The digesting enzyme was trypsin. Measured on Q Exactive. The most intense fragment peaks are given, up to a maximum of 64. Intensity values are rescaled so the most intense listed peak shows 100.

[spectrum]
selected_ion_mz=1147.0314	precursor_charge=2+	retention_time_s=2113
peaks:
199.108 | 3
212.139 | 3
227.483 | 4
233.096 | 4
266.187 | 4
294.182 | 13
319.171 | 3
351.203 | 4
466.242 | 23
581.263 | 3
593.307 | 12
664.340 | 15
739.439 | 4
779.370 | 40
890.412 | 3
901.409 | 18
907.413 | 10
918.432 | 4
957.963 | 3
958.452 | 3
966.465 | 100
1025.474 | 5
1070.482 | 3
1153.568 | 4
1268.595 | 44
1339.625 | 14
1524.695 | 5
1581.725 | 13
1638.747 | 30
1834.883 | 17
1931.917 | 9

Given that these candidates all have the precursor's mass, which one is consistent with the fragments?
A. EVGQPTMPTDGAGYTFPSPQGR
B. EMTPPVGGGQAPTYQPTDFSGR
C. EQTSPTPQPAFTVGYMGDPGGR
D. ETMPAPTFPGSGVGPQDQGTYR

Best fit: B
Matched ions (b and y): 0 for A, 15 for B, 1 for C and 3 for D.

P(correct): 99%
Explained peaks: 199.11 [internal TP], 233.10 [a2+], 294.18 [internal PPV], 319.17 [y3+], 351.20 [internal PPVG], 466.24 [y4+], 581.26 [y5+], 779.37 [y7+], 890.41 [y8-NH3+], 907.41 [y8+], 957.96 [y19-NH3++], 966.47 [y19++], 1025.47 [b11+], 1070.48 [y9+], 1268.60 [y11+], 1339.63 [y12+], 1524.70 [y14+], 1581.73 [y15+], 1638.75 [y16+], 1834.88 [y18+], 1931.92 [y19+]